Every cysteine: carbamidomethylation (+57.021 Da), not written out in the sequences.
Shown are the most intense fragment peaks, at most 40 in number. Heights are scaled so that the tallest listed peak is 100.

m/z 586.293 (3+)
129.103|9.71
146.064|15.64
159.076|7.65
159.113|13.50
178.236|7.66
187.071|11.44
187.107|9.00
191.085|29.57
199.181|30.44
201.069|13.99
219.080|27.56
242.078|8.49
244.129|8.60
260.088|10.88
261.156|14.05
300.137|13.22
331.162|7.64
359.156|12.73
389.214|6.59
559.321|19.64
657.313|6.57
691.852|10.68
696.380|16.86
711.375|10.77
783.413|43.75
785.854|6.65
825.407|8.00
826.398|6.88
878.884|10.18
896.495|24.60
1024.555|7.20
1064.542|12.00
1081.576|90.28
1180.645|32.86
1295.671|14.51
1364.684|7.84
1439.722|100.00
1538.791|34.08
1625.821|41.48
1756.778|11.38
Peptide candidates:
* MSVGSDVGQISHGLQNK | high, 99%
PTMs: none; Elemental formula: C72H121N23O26S; Backbone bonds with an ion: 14 of 16; Protein match: [histone H3]-dimethyl-L-lysine(36) demethylase (LOC113502805, A0A7E5WHS6); Position in protein: 616-632; Neutral mass: 1755.857 Da; Residues the ladder does not order: G13-L14, N16-K17
Annotated peaks:
261.156 y(2) +NK
389.214 y(3) +Q
559.321 y(5) +GL
696.380 y(6) +H
783.413 y(7) +S
896.495 y(8) +I
1024.555 y(9) +Q
1081.576 y(10) +G
1180.645 y(11) +V
1295.671 y(12) +D
691.852 y(13)++ +S
1439.722 y(14) +G
1538.791 y(15) +V
1625.821 y(16) +S
219.080 b(2) +MS
129.103 y(1)-H2O
244.129 y(2)-NH3
1064.542 y(10)-NH3
1364.684 y(13)-H2O
201.069 b(2)-H2O
300.137 b(3)-H2O
191.085 a(2)
159.113 int SV-CO
187.107 int SV
242.078 int GSD-H2O
260.088 int GSD
331.162 int SVGS
359.156 int VGSD

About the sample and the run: Species in the dataset: Spodoptera frugiperda and Trichoplusia ni. The proteins were cleaved with trypsin. Fragments with a clear isotope pattern were recalculated as singly charged ions.